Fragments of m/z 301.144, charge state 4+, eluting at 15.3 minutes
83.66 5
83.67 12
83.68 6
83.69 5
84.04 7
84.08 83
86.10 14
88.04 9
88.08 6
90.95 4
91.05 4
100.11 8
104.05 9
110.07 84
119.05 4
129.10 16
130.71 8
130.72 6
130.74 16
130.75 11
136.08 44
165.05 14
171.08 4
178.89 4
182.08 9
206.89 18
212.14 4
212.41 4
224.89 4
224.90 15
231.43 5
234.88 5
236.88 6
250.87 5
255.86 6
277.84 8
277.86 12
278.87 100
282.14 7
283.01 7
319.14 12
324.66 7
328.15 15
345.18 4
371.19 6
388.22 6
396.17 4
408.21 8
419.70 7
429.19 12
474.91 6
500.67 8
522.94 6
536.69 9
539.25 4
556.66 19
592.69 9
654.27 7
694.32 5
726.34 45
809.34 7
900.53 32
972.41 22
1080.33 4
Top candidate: KTDMNRHHY (near certain, 99%)
Matched intensity: 42%
Bond coverage: 5 of 8
Protein: Calsyntenin-1 (CLSTN1, O94985)
Protein's organism: Homo sapiens
Peak assignments: 182.08 = y1 | 319.14 = y2 | 726.34 = y5 | 429.19 = y6++ | 972.41 = y7 | 345.18 = b3 | 212.14 = b2-H2O | 328.15 = b3-NH3 | 408.21 = internal-NRH | 539.25 = internal-MNRH | 84.08 = immonium K-NH3 | 88.04 = immonium D | 104.05 = immonium M | 110.07 = immonium H | 136.08 = immonium Y

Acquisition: Source organism: Homo sapiens. Recorded for this sample: material: lung tumor tissue; clinical group: non-small cell lung carcinoma; extract: MHC class I immunoprecipitation (W6/32), eluted peptides. No protease digestion was performed before the peptides were measured. Mass spectrometer used: orbitrap.